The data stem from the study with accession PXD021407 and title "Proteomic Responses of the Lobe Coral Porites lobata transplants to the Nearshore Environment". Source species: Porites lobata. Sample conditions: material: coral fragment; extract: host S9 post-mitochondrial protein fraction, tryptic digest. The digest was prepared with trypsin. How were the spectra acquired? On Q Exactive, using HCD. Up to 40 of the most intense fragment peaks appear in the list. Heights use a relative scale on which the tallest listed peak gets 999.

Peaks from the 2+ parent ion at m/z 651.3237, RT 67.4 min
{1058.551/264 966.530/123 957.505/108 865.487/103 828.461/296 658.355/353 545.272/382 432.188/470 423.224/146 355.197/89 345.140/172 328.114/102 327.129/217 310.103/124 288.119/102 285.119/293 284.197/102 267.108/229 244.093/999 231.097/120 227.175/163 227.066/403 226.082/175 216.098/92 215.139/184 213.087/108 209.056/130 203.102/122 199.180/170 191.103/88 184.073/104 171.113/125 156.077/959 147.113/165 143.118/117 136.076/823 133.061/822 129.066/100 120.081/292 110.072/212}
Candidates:
1) DQTEGIILFEH 0.99
Elemental formula: C58H88N14O20 | Calculated monoisotopic mass: 1300.6299 Da | Intensity explained: 70% | Cleavages seen: 8 of 10 | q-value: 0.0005 | From protein: Beta/gamma crystallin 'Greek key' domain-containing protein (PLOB_00038349, A0ABN8P776) | Organism: Porites lobata | Neutral mass: 1300.633 Da | Specificity: one end was not made by the enzyme
Identified fragments:
{1058.551/264(y9) 966.530/123(n/a) 957.505/108(y8) 865.487/103(n/a) 828.461/296(y7) 658.355/353(y5) 545.272/382(y4) 432.188/470(y3) 423.224/146(n/a) 355.197/89(n/a) 345.140/172(b3) 328.114/102(b3-NH3) 327.129/217(b3-H2O) 310.103/124(n/a) 288.119/102(int(TEG)) 285.119/293(y2) 284.197/102(int(GII)) 267.108/229(y2-H2O) 244.093/999(b2) 231.097/120(int(TE)) 227.175/163(int(II)) 227.066/403(b2-NH3) 226.082/175(b2-H2O) 216.098/92(a2) 215.139/184(n/a) 213.087/108(int(TE-H2O)) 209.056/130(n/a) 203.102/122(int(TE-CO)) 199.180/170(int(II-CO)) 191.103/88(n/a) 184.073/104(n/a) 171.113/125(int(GI)) 156.077/959(y1) 147.113/165(n/a) 143.118/117(int(GI-CO)) 136.076/823(n/a) 133.061/822(n/a) 129.066/100(n/a) 120.081/292(Imm-F) 110.072/212(Imm-H)}